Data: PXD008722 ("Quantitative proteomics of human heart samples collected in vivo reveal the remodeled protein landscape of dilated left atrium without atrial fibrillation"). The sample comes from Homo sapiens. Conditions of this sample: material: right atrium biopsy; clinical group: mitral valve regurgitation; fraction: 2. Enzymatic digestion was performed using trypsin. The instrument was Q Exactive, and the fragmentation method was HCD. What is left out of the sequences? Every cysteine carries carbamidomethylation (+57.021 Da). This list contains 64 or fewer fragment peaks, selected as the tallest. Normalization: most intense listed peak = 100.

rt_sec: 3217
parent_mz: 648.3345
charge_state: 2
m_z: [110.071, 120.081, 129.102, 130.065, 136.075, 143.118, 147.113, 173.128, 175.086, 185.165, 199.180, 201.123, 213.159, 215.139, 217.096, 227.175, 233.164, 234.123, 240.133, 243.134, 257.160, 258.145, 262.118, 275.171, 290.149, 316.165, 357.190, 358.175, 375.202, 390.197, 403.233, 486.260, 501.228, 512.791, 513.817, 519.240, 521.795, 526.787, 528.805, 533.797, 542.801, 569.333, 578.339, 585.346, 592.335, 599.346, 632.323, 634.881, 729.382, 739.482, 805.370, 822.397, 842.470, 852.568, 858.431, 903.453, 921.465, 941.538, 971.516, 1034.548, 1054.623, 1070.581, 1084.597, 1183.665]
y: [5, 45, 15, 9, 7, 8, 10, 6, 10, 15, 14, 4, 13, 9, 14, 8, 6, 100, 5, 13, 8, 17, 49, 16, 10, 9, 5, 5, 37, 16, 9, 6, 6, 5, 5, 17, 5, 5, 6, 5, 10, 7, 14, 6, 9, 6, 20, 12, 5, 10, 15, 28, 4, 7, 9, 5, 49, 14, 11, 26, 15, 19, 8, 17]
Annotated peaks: 147.113 y1 +K; 275.171 y2 +Q; 390.197 y3 +D; 519.240 y4 +E; 632.323 y5 +L; 822.397 y6 +W(kyn); 921.465 y7 +V; 1034.548 y8 +I; 262.118 b2 +NF; 375.202 b3 +I; 129.102 y1-H2O; 257.160 y2-H2O; 258.145 y2-NH3; 501.228 y4-H2O; 805.370 y6-NH3; 903.453 y7-H2O; 357.190 b3-H2O; 358.175 b3-NH3; 234.123 a2; 185.165 int(IV-CO); 213.159 int(IV); 215.139 int(LE-CO); 243.134 int(LE); 290.149 int(VW(kyn)); 403.233 int(IVW(kyn)); 120.081 F immonium
Proposed sequence: NFIVW(kyn)LEDQK, probability 90%
PTMs: oxidation to kynurenine on W5
Calculated mass: 1294.6558 Da
Bond coverage: 8 of 9
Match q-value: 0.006
Taxon: Homo sapiens
Neutral mass: 1294.654 Da
Order not shown by the fragments: N1-F2